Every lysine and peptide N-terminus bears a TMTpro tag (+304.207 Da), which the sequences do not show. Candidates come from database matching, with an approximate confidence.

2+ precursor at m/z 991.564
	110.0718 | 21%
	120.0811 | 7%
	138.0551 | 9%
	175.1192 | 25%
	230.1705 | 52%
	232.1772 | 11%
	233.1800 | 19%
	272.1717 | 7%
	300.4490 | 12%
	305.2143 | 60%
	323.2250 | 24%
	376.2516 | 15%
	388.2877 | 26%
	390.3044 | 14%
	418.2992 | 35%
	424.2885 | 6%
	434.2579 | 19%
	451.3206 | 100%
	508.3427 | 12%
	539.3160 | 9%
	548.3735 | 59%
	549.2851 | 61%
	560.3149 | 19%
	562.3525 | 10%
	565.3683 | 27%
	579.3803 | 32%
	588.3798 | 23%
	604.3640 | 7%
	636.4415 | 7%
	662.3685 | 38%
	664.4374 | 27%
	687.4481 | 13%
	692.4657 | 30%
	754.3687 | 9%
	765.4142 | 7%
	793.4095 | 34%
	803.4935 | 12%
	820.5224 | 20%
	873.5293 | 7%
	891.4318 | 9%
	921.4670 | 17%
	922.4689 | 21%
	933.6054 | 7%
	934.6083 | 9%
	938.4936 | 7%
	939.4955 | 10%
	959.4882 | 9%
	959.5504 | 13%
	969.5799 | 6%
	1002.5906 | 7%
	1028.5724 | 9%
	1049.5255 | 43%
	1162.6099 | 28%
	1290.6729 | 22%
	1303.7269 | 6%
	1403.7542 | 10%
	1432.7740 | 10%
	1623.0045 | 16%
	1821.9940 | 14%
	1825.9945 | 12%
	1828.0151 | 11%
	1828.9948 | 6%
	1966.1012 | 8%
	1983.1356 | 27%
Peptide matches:
- EDLMQQLQIQK	high, 99%
Calculated monoisotopic mass: 1981.1163 Da
Bonds covered: 10 of 10
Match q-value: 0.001
Protein: Protein phosphatase 1 regulatory subunit 3A (PPP1R3A, Q16821)
Observed mass: 1981.113 Da
Assigned peaks: {"cleaved tag": 305.2143, "b1": 434.2579, "y1": 451.3206, "b2": 549.2851, "y2-NH3": 562.3525, "y2": 579.3803, "b3": 662.3685, "y3": 692.4657, "a4": 765.4142, "b4": 793.4095, "y4-NH3": 803.4935, "y4": 820.5224, "b5": 921.4670, "y5": 933.6054, "b6": 1049.5255, "b7": 1162.6099, "b8": 1290.6729, "y8-NH3": 1303.7269, "b9": 1403.7542}

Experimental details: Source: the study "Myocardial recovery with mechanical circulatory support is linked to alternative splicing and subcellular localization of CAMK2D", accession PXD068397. The specimen is from Homo sapiens. Digestion was done with trypsin. Acquisition instrument: Q Exactive HF-X. Processing: isotope clusters collapsed and converted to charge 1; other peaks left as measured.